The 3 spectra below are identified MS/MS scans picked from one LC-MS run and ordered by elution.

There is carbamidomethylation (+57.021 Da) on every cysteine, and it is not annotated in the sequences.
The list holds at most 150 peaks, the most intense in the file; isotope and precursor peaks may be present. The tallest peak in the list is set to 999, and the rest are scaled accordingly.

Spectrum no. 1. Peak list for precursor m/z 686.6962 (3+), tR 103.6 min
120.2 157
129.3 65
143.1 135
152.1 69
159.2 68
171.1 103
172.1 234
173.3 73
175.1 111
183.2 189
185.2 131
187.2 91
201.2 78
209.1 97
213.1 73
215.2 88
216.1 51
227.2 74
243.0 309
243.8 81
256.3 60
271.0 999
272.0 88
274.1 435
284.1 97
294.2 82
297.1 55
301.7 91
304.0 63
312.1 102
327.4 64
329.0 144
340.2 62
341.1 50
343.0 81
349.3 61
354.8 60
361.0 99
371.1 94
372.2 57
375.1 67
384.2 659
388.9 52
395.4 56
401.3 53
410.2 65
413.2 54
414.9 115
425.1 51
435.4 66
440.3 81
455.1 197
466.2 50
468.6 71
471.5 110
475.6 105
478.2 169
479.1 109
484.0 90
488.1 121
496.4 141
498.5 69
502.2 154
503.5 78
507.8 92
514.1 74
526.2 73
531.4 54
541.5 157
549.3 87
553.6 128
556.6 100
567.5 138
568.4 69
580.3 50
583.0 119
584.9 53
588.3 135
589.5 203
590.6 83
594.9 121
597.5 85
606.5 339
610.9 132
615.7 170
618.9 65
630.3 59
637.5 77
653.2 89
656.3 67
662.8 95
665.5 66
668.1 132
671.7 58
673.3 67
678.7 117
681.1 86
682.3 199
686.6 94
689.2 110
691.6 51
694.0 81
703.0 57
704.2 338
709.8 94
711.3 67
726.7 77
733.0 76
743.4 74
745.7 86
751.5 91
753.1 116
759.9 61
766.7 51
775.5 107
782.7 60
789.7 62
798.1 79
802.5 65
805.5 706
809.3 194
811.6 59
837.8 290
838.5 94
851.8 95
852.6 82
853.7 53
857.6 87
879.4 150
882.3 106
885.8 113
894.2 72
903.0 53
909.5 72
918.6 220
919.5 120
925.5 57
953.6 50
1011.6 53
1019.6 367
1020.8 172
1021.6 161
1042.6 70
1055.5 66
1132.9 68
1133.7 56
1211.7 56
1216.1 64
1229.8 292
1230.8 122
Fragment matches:
172.1	b2
175.1	y1
243.0	a3
271.0	b3
274.1	y2
384.2	b4
502.2	y4
589.5	y5
590.6	y5+i
606.5	y11-H2O(2+)
615.7	y11(2+)
704.2	y6
802.5	y15(2+)
805.5	y7
918.6	y8
919.5	y8+i
1019.6	y9
1020.8	y9+i
1229.8	y11
1230.8	y11+i
Candidates: {"[Carbamyl]-GAVIATSDAPLTLTDSLDVR": 0.90}
Formula: C87H148N24O33; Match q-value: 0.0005; Source protein: Sulfate adenylyltransferase subunit 1 (cysN, A9W4X1); Protein positions: 317-336; Residues whose order the peaks leave open: G1-A2, T6-A9, P10-L11, L17-D18

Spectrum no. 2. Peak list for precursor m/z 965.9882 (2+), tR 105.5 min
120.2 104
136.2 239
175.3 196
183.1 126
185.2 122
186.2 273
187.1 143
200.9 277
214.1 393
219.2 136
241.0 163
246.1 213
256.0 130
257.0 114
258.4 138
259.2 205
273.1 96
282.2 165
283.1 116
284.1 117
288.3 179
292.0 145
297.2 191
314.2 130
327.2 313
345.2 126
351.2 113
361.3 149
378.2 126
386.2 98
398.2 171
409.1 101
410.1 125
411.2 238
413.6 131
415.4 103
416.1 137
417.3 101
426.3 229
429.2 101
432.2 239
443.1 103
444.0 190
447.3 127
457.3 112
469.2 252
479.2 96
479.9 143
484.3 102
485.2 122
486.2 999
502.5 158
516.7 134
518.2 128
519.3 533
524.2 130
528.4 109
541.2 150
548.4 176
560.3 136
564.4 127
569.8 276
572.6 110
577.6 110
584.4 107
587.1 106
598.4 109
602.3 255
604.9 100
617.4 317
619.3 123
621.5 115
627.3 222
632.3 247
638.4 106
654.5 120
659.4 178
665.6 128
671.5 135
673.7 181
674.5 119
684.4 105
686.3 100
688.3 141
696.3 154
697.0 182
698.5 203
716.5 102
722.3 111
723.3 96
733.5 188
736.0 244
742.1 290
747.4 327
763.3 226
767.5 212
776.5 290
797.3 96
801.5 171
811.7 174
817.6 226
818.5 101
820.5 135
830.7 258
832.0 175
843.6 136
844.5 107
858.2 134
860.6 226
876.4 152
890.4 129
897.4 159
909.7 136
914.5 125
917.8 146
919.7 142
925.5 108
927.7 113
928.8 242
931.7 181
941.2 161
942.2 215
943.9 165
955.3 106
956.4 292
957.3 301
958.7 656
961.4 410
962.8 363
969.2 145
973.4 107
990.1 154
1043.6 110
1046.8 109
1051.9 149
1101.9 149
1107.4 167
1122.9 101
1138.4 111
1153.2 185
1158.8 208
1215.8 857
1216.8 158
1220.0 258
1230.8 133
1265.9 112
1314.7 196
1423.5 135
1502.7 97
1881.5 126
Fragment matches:
175.3	y1
214.1	y2-H2O
241.0	b3-H2O
259.2	b3
361.3	y3
411.2	b5-H2O
429.2	b5
432.2	y4
486.2	b6
519.3	y5
617.4	b7
632.3	y6
716.5	b8
747.4	y7
860.6	y8
957.3	precursor-H2O(2+)
958.7	b11
973.4	y9
1158.8	y11
1215.8	y12
1216.8	y12+i
1314.7	y13
1502.7	y15
Candidates: {"[Carbamyl]-ASGLGGMVGGQLLDLSAEGR": 0.85}
Formula: C79H135N25O29S; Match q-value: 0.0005; Residues whose order the peaks leave open: A1-G3, L4-G5, G10-Q11, E18-G19

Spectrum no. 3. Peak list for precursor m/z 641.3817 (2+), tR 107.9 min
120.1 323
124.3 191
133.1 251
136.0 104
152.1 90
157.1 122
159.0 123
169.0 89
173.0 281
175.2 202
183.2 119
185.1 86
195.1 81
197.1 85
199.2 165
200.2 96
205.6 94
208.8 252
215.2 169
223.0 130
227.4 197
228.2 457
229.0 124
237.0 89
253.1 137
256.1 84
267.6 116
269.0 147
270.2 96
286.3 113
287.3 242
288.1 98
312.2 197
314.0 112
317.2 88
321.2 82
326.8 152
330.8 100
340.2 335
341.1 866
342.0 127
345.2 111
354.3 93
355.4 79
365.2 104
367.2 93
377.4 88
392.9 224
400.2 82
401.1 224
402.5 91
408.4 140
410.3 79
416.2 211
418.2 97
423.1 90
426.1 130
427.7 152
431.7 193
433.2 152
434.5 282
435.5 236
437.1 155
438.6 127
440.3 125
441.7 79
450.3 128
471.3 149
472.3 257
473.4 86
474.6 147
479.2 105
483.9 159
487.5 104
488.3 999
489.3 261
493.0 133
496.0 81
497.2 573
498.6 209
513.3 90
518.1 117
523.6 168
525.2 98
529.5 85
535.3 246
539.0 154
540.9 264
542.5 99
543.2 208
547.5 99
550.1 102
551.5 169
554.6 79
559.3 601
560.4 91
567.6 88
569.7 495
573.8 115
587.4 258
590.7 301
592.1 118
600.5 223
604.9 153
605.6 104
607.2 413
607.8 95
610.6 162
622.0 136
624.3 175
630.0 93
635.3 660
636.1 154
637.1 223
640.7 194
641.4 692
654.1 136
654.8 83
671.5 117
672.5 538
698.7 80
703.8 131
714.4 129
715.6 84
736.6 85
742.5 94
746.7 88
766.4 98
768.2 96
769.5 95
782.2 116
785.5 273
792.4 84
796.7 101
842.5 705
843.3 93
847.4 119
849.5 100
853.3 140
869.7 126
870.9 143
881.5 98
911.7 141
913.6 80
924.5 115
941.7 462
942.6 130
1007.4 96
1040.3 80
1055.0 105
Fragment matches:
157.1	y1-H2O
175.2	y1
228.2	b2
341.1	b3
440.3	b4
471.3	y4-NH3 or y9(2+)
488.3	y4
489.3	y4+i
497.2	b5
559.3	y5
560.4	y5+i
672.5	y6
785.5	y7
842.5	y8
941.7	y9
942.6	y9+i
Candidates: {"[Carbamyl]-ALIVGLIASPER": 0.90}
Formula: C57H100N16O17; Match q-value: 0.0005; Source protein: Putative pyruvate, phosphate dikinase regulatory protein (BK022_14095, A0A1S1P4X5); Protein positions: 192-203; Residues whose order the peaks leave open: A1-L2, S9-E11

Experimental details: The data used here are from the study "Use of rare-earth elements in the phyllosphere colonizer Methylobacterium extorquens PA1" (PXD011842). Source species: Methylorubrum extorquens PA1. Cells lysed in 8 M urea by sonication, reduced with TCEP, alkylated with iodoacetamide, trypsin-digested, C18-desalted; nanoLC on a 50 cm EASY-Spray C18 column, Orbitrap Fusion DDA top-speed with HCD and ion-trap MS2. The enzyme used for digestion was trypsin. Setup: Orbitrap Fusion, HCD. Expect fragment mass errors of up to 0.5 m/z.